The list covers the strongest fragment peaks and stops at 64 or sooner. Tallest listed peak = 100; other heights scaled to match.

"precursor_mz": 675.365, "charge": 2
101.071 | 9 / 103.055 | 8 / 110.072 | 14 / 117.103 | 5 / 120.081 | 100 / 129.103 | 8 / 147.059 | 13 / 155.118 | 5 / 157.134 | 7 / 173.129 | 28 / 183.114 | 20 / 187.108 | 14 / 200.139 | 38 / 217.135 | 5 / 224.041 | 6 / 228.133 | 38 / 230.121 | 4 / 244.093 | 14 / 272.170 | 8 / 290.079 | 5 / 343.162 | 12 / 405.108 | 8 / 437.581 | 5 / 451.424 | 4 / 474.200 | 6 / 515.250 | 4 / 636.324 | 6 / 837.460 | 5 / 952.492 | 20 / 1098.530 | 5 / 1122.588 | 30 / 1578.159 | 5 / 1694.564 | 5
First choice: NLGLDAYFAIPR - 0.90
Chemical formula: C63H96N16O17; Matched intensity: 52%; Backbone bonds with an ion: 4 of 11; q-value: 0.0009; From protein: Octanoyltransferase LipM (lipM, P54511); Protein's organism: Bacillus subtilis; Precursor neutral mass: 1348.715 Da; Residues whose order the peaks leave open: N1-L2, G3-L4, A6-I10, P11-R12
Peaks accounted for: 120.081: F immonium, 200.139: a2, 228.133: b2, 272.170: y2, 837.460: y7, 952.492: y8, 1122.588: y10

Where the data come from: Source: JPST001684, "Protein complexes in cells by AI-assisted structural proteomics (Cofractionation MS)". Sample source (organism): Bacillus subtilis subsp. subtilis str. 168. Conditions of this sample: strain: 168. The digestion used trypsin. Instrument | Q Exactive.